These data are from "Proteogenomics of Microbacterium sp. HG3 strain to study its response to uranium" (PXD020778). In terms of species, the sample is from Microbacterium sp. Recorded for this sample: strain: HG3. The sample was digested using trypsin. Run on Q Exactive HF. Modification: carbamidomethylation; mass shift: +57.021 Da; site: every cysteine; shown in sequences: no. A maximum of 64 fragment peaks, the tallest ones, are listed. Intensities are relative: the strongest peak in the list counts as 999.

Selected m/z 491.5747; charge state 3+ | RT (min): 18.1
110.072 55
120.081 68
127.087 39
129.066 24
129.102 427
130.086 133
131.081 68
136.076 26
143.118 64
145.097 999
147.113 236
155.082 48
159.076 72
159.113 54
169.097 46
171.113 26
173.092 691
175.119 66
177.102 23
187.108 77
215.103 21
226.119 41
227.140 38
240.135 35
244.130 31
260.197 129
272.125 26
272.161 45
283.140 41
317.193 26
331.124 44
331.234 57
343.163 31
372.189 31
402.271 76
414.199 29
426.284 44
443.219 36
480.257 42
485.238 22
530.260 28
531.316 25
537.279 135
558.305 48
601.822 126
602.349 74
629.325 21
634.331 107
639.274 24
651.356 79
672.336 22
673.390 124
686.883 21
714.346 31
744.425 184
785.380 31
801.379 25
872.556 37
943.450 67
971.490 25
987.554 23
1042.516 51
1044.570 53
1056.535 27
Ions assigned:
* 110.072 = immonium H
* 136.076 = immonium Y
* 175.119 = y1
* 187.108 = a2
* 215.103 = b2
* 317.193 = y3
* 480.257 = y4
* 537.279 = y5
* 634.331 = y6
* 639.274 = b6
Leading candidate: VDAHSELSPGYAAR
Certainty: 0.90
Competing matches: n/a
Modifications: none
Molecular formula: C63H97N19O22
Precursor error: -2.2 ppm
Neutral mass: 1471.702 Da
Residues the ladder does not order: V1-D2, A3-E6, L7-S8
Likely interfering peptide: TAVSAGDKAAAEAALK (3+, m/z 491.93): y1 147.113, b2 173.092, y2 260.197, b3 272.161, y3 331.234, y4 402.271, y5 531.316, y6 602.349, y7 673.390, y8 744.425, y10 987.554, y11 1044.570